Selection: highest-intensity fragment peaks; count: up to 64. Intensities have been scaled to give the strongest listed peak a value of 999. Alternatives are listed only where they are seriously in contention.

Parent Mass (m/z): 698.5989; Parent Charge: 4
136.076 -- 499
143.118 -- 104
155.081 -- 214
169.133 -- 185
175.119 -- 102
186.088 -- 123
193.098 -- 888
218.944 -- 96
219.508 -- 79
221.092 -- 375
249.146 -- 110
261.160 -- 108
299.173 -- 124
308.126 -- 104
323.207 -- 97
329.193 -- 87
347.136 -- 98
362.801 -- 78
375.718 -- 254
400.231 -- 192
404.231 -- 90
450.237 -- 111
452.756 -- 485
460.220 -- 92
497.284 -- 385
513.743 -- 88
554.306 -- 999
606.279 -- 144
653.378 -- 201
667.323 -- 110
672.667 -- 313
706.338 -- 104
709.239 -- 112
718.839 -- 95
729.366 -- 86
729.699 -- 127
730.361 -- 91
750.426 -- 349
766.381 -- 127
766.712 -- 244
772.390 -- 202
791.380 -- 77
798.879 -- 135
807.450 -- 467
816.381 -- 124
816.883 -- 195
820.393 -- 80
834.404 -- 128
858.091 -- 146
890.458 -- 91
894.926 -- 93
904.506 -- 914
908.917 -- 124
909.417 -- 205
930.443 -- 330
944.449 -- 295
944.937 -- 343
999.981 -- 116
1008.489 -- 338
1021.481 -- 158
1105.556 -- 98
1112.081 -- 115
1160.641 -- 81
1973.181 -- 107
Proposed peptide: GYSGLQGLPGLAGLHGDQGAPGPVGPAGPR with a calcium ion in place of two protons (+37.947 Da) (unlocalised) [90%]
From protein: Collagen alpha-2(I) chain (Col1a2, Q01149)
Organism: Mus musculus
Observed mass: 2790.366 Da
Matched peaks: 175.119 is y1, 329.193 is y3, 400.231 is y4, 497.284 is y5, 249.146 is y5++, 554.306 is y6, 653.378 is y7, 750.426 is y8, 375.718 is y8++, 807.450 is y9, 404.231 is y9++, 904.506 is y10, 452.756 is y10++, 1008.489 is y22++, 672.667 is y22+++, 729.366 is y24+++, 221.092 is b2, 308.126 is b3, 606.279 is b6, 816.381 is b17++, 908.917 is b19++, 944.449 is b20++, 1021.481 is b22++, 999.981 is y22-NH3++, 347.136 is b4-H2O, 460.220 is b5-H2O, 193.098 is a2, 155.081 is int(PG), 186.088 is int(QG), 299.173 is int(GLQ), 136.076 is imm(Y), 729.699 is y24+++ isotope, 816.883 is b17++ isotope, 909.417 is b19++ isotope

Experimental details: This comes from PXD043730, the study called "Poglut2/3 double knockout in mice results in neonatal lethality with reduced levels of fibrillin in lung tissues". Species of origin: Mus musculus. Protein digestion was performed with trypsin. The mass spectrometer used was Q Exactive, with HCD as the fragmentation method.